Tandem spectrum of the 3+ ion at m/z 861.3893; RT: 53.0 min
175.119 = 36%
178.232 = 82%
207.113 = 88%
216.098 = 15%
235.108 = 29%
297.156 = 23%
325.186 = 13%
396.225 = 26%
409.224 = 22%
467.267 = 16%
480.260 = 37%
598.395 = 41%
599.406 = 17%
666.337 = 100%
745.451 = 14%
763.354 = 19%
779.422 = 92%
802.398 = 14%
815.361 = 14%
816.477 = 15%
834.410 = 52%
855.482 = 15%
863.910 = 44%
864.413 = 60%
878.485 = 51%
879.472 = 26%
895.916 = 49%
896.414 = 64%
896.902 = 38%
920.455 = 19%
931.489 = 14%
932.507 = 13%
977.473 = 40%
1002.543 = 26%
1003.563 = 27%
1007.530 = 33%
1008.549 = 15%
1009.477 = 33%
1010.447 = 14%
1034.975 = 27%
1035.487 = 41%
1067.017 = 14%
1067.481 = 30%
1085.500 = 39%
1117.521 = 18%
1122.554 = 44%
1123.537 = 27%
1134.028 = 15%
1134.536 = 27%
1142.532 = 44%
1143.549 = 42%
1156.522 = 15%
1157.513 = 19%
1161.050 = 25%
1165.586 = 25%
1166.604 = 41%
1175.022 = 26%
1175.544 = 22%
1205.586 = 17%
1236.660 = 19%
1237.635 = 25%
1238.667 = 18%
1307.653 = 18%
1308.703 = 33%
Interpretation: AYNTDNLPSSVEM[+15.9949]DEVIWAAYR and a sodium ion in place of a proton (+21.982 Da), position not fixed by the fragments, probability 0.90
Neutral mass: 2581.146 Da
Peaks accounted for: 175.119 y1 | 207.113 a2 | 235.108 b2 | 325.186 internal NLP | 409.224 y3 | 480.260 y4 | 666.337 y5 | 779.422 y6 | 863.910 y15-CH4SO++ | 864.413 y15-CH4SO++ isotope | 878.485 y7 | 895.916 y15++ | 896.414 y15++ isotope | 977.473 y17-CH4SO++ | 1007.530 y8 | 1009.477 y17++ | 1117.521 y19++ | 1122.554 y9

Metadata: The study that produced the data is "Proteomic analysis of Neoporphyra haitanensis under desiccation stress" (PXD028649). Material from Pyropia haitanensis was analysed. Proteins were subjected to digestion with trypsin. Instrument: Orbitrap Fusion Lumos, HCD.